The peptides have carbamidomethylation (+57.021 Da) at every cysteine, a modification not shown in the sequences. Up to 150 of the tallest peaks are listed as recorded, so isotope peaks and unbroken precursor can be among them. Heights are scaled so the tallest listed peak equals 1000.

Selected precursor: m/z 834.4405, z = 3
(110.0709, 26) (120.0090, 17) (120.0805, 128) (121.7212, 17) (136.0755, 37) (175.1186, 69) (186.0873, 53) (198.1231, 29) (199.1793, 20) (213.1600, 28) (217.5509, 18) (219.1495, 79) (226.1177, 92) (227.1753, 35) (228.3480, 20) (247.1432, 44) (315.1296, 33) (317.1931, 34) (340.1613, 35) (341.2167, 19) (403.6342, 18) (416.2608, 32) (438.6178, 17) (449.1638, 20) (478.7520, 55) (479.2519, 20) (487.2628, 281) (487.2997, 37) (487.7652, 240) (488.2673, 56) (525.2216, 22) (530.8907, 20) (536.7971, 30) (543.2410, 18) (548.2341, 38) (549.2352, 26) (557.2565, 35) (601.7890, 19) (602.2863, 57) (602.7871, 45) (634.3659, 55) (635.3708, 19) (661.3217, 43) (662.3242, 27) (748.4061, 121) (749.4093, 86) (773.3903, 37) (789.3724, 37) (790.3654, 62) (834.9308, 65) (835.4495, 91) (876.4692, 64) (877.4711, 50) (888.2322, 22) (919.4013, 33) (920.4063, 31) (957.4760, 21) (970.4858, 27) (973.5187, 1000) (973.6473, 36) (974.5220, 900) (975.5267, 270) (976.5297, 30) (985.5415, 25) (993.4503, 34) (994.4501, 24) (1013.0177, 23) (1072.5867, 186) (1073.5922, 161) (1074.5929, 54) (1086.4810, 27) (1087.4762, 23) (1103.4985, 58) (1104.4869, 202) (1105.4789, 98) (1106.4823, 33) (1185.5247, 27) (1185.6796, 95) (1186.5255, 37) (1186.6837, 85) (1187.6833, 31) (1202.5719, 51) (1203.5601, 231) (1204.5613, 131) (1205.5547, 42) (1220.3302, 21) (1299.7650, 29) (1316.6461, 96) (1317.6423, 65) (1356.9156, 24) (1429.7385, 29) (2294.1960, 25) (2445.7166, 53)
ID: VFDGELQ[Deamidated]EGQVLIVPQNFAVAAR [high]
Elemental formula: C113H177N29O35
Calculated monoisotopic mass: 2500.2962 Da
Mass error: +1.4 ppm
Bonds covered: 17 of 22
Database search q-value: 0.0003
Protein match: Glycinin G3 (GY3, P11828)
Order not fixed by the main ion series: V1-F2, D3-E5, G9-Q10
Annotation: 973.5187 -> y9, 974.5220 -> y9 M+1, 487.2628 -> y9++, 975.5267 -> y9 M+2, 487.7652 -> y9++ M+1, 1203.5601 -> b11, 1104.4869 -> b10, 1072.5867 -> y10, 1073.5922 -> y10 M+1, 1204.5613 -> b11 M+1, 120.0805 -> imm F, 748.4061 -> y7, 1316.6461 -> b12, 1185.6796 -> y11, 226.1177 -> int. PQ, 749.4093 -> y7 M+1, 1186.6837 -> y11 M+1, 219.1495 -> a2, 175.1186 -> y1, 1317.6423 -> b12 M+1, 876.4692 -> y8, 790.3654 -> b7, 488.2673 -> y9++ M+2, 634.3659 -> y6, 478.7520 -> y9-NH3++, 1074.5929 -> y10 M+2, 186.0873 -> int. GQ, 877.4711 -> y8 M+1, 247.1432 -> b2, 661.3217 -> b6, 1205.5547 -> b11 M+2, 548.2341 -> b5, 487.2997 -> y5, 1186.5255 -> b11-NH3, 340.1613 -> int. PQN, 227.1753 -> int. LI, 317.1931 -> y3, 315.1296 -> int. EGQ, 919.4013 -> b8, 416.2608 -> y4, 920.4063 -> b8 M+1, 1187.6833 -> y11 M+2, 536.7971 -> y10++, 976.5297 -> y9 M+3, 198.1231 -> int. PQ-CO, 213.1600 -> int. VL, 1086.4810 -> b10-H2O, 662.3242 -> b6 M+1, 549.2352 -> b5 M+1, 1087.4762 -> b10-H2O M+1, 449.1638 -> int. FDGE, 479.2519 -> y9-NH3++ M+1, 199.1793 -> int. LI-CO, 635.3708 -> y6 M+1, 341.2167 -> int. QVL

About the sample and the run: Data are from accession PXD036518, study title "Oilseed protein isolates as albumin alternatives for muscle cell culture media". Sample details: organism: Glycine max; material: soybean protein isolate; extract: alkaline extraction, acid precipitation, soluble at pH 7.2, ultrafiltration 3 kDa. Digestion protease: trypsin. Instrument = Orbitrap Exploris 480; fragmentation = HCD.